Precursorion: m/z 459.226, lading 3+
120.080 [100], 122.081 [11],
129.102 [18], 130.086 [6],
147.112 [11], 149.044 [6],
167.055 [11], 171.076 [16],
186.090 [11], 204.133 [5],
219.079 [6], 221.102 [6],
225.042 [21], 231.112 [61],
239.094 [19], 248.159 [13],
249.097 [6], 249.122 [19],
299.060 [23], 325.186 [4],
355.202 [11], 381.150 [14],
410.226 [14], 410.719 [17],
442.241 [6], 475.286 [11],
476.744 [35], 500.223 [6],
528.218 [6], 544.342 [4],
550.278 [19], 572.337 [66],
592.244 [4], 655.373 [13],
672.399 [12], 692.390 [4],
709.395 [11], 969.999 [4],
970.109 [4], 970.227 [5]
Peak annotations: 147.112 [y1 +K], 248.159 [y2 +T], 475.286 [y4 +NL], 572.337 [y5 +P], 709.395 [y6 +H], 355.202 [y6^2], 476.744 [y8^2 +DQ], 550.278 [y9^2 +F], 129.102 [y1-H2O], 130.086 [y1-NH3], 410.226 [y7-H2O^2], 410.719 [y7-NH3^2], 249.122 [a2], 325.186 [int. PNL], 381.150 [int. DQH], 528.218 [int. FDQH], 120.080 [immonium F]
Call: EFFDQHPNLTK (0.99)
PTMs: none
Chemical formula: C63H90N16O19
Matched intensity: 58%
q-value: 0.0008

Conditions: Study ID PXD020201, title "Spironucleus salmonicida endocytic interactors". Source species: Spironucleus salmonicida. Sample details: extract: native anti-HA co-immunoprecipitation eluate. Cleavage enzyme: trypsin. Mass spectrometer used: Orbitrap Fusion Lumos.